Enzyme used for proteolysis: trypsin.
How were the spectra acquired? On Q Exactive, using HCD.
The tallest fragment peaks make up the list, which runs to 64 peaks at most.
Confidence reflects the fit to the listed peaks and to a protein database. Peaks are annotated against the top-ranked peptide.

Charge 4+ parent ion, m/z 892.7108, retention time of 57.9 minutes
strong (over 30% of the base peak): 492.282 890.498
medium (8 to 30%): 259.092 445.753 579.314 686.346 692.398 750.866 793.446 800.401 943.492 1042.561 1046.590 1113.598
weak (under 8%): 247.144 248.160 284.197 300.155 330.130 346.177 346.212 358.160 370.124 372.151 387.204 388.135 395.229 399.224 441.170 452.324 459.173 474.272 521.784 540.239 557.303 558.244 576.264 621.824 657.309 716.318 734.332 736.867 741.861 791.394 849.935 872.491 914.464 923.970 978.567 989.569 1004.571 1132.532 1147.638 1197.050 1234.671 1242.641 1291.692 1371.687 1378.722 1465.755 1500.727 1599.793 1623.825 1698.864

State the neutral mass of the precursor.
From (m/z − 1.00728) × 4 we get 3566.814 Da.

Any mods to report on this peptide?
Yes. The peptide carries the following: oxidation on M7.

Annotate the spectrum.
248.16 -> y2 +TK, 395.23 -> y3 +F, 492.28 -> y4 +P, 579.31 -> y5 +S, 692.40 -> y6 +L, 793.45 -> y7 +T, 890.50 -> y8 +P, 445.75 -> y8 2+, 989.57 -> y9 +V, 1046.59 -> y10 +G, 1147.64 -> y11 +T, 1234.67 -> y12 +S, 1291.69 -> y13 +G, 1378.72 -> y14 +S, 1465.76 -> y15 +S, 1623.83 -> y17 +SA, 452.32 -> b4, 943.49 -> b9, 1042.56 -> b10 +V, 521.78 -> b10 2+, 1113.60 -> b11 +A, 557.30 -> b11 2+, 1242.64 -> b12 +E, 621.82 -> b12 2+, 1371.69 -> b13 +E, 686.35 -> b13 2+, 1500.73 -> b14 +E, 750.87 -> b14 2+, 1599.79 -> b15 +V, 800.40 -> b15 2+, 1698.86 -> b16 +V, 849.94 -> b16 2+, 474.27 -> y4-H2O, 872.49 -> y8-H2O, 978.57 -> b10-CH4SO, 741.86 -> b14-H2O 2+, 791.39 -> b15-H2O 2+, 914.46 -> b17-H2O 2+, 247.14 -> internal VF, 259.09 -> internal EE, 284.20 -> internal LLG, 300.16 -> internal VAE, 330.13 -> internal AEE, 346.18 -> internal PFT, 346.21 -> internal VVF, 358.16 -> internal EEV, 370.12 -> internal EEE-H2O, 388.14 -> internal EEE, 399.22 -> internal LLGD, 459.17 -> internal AEEE

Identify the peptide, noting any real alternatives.
KPLLGDM[+15.9949]TAVAEEEVVFVSASSGSTGVPTLSPFTK - 0.99

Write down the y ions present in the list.
y2, y3, y4, y5, y6, y7, y8, y9, y10, y11, y12, y13, y14, y15 and y17.

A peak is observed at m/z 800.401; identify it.
mz=800.401; ion=b15 2+; description=the first 15 residues (KPLLGDMTAVAEEEV), charge 2+

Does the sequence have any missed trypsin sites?
None present.

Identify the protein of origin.
Phenylacetate--CoA ligase (Cthe_2792, A3DJ62, Acetivibrio thermocellus), residues 79 to 113.